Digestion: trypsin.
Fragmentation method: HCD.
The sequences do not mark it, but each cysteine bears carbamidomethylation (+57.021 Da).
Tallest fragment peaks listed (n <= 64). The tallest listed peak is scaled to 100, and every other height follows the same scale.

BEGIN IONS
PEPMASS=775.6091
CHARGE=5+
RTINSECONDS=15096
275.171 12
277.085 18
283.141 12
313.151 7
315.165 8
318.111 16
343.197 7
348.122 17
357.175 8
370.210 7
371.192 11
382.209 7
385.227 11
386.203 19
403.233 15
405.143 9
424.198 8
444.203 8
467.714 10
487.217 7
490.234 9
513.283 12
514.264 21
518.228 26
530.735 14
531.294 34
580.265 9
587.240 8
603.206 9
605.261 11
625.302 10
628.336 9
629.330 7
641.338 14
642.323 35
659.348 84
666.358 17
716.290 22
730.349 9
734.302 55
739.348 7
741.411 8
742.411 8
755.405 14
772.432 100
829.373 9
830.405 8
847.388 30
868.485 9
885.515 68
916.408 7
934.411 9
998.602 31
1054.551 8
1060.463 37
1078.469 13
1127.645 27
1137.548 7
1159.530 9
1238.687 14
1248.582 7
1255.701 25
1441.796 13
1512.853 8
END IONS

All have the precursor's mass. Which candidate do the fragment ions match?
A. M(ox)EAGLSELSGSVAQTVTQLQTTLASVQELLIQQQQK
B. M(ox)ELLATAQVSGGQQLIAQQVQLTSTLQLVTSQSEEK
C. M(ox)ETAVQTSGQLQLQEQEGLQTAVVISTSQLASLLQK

A, sequence M(ox)EAGLSELSGSVAQTVTQLQTTLASVQELLIQQQQK. b and y ions matched in the spectrum: 21 for A, 1 for B and 2 for C.

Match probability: 99%
Identified fragments: 772.432 -> y6; 659.348 -> y5; 885.515 -> y7; 734.302 -> b7; 1060.463 -> b11-H2O; 642.323 -> y5-NH3; 531.294 -> y4; 998.602 -> y8; 847.388 -> b8; 1127.645 -> y9; 518.228 -> b5; 1255.701 -> y10; 716.290 -> b7-H2O; 514.264 -> y4-NH3; 386.203 -> y3-NH3; 277.085 -> b2; 348.122 -> b3; 403.233 -> y3; 755.405 -> y6-NH3; 1238.687 -> y10-NH3; 1441.796 -> y12; 1078.469 -> b11; 275.171 -> y2; 605.261 -> b6; 371.192 -> int. QEL; 405.143 -> b4; 1159.530 -> b12-H2O; 490.234 -> a5; 868.485 -> y7-NH3; 829.373 -> b8-H2O; 934.411 -> b9; 1512.853 -> y13; 315.165 -> int. SVQ; 357.175 -> int. VQE; 1248.582 -> b13; 916.408 -> b9-H2O; 343.197 -> int. TQL; 370.210 -> int. QLQ